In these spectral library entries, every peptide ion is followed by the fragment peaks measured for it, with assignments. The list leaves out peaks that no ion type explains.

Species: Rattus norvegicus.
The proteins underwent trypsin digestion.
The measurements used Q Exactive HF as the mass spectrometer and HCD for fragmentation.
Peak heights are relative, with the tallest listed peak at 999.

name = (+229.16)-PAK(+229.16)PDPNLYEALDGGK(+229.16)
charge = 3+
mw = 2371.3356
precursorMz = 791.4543
ProductMz | Rel. Int. | label
1405.75 | 175 | y11
1081.57 | 42 | y8
942.02 | 72 | b13^2+
918.51 | 64 | y7
827.96 | 113 | b11^2+
789.47 | 65 | y6
785.78 | 76 | precursor-17^3+
728.43 | 77 | b9^2+ isotope
727.92 | 75 | b9^2+
718.43 | 70 | y5
646.40 | 77 | b8^2+
605.35 | 138 | y4
589.85 | 54 | b7^2+
490.32 | 260 | y3
484.30 | 999 | b5^2+
433.30 | 30 | y2
378.26 | 44 | b3^2+
376.28 | 438 | y1
230.17 | 542 | whole tag
136.08 | 50 | Imm-Y
Conf.: 0.99

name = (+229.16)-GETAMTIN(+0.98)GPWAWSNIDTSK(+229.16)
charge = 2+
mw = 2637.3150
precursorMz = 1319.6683
ProductMz | Rel. Int. | label
2074.97 | 34 | b17
1919.98 | 34 | y15
1846.86 | 12 | b15
1818.92 | 28 | y14
1705.84 | 195 | y13
1645.79 | 27 | b13
1590.81 | 534 | y12
1573.79 | 28 | y12-17
1572.80 | 25 | y12-18
1533.79 | 69 | y11
1459.71 | 63 | b12
1388.67 | 37 | b11
1360.69 | 13 | a11
1310.66 | 96 | precursor-18^2+
1250.66 | 75 | y9
1179.62 | 135 | y8
1105.54 | 94 | b9
1048.52 | 999 | b8
1030.51 | 21 | b8-18
993.54 | 159 | y7
933.49 | 277 | b7
915.48 | 102 | b7-18
906.51 | 74 | y6
905.50 | 33 | a7
820.41 | 262 | b6
802.40 | 46 | b6-18
792.47 | 53 | y5
719.36 | 182 | b5
691.36 | 24 | a5
679.38 | 150 | y4
588.32 | 143 | b4
564.36 | 310 | y3
560.32 | 30 | a4
517.28 | 69 | b3
489.29 | 14 | a3
463.31 | 81 | y2
416.23 | 84 | b2
388.24 | 18 | a2
376.28 | 92 | y1
287.19 | 21 | b1
230.17 | 118 | whole tag
Conf.: 0.99